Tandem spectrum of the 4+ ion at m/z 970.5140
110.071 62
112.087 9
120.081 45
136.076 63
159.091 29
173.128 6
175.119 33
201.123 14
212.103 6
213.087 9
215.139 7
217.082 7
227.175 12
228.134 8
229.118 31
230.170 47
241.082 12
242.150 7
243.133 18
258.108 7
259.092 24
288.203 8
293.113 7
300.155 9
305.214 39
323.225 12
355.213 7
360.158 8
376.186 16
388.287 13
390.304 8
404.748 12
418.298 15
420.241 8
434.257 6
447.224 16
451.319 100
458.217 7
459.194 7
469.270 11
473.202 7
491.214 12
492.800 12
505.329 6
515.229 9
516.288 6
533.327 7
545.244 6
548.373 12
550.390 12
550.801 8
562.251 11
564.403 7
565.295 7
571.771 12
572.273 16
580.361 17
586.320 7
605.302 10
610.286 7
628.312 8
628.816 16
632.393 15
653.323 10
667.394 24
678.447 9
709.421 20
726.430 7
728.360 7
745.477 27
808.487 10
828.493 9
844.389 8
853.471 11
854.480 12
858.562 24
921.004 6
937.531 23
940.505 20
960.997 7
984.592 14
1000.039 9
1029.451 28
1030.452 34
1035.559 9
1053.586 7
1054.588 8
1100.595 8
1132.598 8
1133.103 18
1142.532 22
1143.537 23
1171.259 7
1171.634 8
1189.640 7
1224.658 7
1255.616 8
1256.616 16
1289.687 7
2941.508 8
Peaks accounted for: 175.119 is y1 +R, 984.592 is y9, 492.800 is y9^2, 921.004 is y17^2, 1000.039 is y19^2 +GT, 1035.559 is y20^2 +A, 1132.598 is y22^2 +GH, 1224.658 is y24^2 +AI, 418.298 is b1 +[TMTpro]-L, 709.421 is b3 +YQ, 808.487 is b4 +V, 937.531 is b5 +E, 1100.595 is b6 +Y, 1171.634 is b7 +A, 390.304 is a1, 242.150 is int. AIG, 110.071 is H immonium, 112.087 is R-NH3 immonium, 136.076 is Y immonium, 305.214 is cleaved tag, 1133.103 is y22^2 isotope
Hits:
1) [TMTpro]-LYQVEYAMEAIGHAGTC[Carbamidomethyl]LGILANDGVLLAAERR (prob. 0.90)
Elemental formula: C164[13C]7H277N45[15N]2O51S2
Monoisotopic mass: 3878.0144 Da
Intensity explained: 26%
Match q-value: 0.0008
Protein: Proteasome subunit alpha type-4 (PSMA4, P25789)
Location: 18-50
Residues whose order the peaks leave open: Y2-Q3, M8-E9, A10-I11, G12-H13, G15-T16, C17-D24, G25-R32

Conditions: Sample organism: Homo sapiens. Proteolysis was carried out with trypsin. For these measurements the instrument was Orbitrap Exploris 480 and fragmentation was done by HCD.